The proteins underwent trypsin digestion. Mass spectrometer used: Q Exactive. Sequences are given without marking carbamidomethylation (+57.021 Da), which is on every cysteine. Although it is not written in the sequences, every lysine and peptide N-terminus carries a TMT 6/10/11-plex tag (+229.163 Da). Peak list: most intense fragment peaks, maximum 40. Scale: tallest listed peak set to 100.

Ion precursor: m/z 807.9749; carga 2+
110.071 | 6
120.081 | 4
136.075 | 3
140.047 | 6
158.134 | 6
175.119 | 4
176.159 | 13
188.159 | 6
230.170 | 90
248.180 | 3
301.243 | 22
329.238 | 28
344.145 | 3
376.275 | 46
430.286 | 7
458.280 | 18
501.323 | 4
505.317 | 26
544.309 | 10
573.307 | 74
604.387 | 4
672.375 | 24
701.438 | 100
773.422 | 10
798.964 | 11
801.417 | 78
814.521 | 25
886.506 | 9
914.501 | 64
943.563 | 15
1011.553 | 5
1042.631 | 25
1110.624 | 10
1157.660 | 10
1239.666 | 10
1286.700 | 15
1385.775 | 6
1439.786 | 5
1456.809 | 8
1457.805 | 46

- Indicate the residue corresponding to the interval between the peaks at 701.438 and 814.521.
  The interval measures 113.083 and matches leucine or isoleucine (L/I), residue mass 113.084.

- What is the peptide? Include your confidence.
  * VEDVELPVEK	99%

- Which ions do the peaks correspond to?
  230.170: whole tag
301.243: a1
329.238: b1
344.145: EDV internal
376.275: y1
430.286: a2
458.280: b2
505.317: y2
573.307: b3
604.387: y3
672.375: b4
701.438: y4
773.422: a5
798.964: precursor-H2O^2
801.417: b5
814.521: y5
886.506: a6
914.501: b6
943.563: y6
1011.553: b7
1042.631: y7
1110.624: b8
1157.660: y8
1239.666: b9
1286.700: y9